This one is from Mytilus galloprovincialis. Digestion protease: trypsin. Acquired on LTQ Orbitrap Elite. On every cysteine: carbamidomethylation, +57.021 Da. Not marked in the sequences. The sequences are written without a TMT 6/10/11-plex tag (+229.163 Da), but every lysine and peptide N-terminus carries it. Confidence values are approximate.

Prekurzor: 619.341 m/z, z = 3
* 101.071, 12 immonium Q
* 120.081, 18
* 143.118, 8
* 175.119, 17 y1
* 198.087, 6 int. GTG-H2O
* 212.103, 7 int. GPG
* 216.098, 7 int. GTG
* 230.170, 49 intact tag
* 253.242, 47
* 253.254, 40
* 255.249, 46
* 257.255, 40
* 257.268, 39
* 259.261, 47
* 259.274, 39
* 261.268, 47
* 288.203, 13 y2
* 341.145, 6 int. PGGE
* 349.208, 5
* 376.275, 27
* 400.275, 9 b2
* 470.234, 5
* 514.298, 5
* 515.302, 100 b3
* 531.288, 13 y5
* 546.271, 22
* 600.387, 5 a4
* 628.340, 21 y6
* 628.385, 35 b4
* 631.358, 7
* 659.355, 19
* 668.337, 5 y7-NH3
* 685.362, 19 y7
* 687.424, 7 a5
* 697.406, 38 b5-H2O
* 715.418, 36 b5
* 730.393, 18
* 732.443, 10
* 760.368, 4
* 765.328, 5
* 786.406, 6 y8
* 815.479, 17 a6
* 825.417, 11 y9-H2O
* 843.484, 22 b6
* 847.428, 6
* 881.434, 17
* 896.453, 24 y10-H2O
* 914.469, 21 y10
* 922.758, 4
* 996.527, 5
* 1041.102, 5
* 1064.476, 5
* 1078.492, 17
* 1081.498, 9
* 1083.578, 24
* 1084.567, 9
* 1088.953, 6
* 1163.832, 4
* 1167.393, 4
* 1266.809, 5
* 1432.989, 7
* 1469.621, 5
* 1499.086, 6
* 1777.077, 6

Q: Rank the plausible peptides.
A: {"GIDLSQVAGTGPGGEIR": "99%"}

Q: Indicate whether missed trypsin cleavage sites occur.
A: None were missed.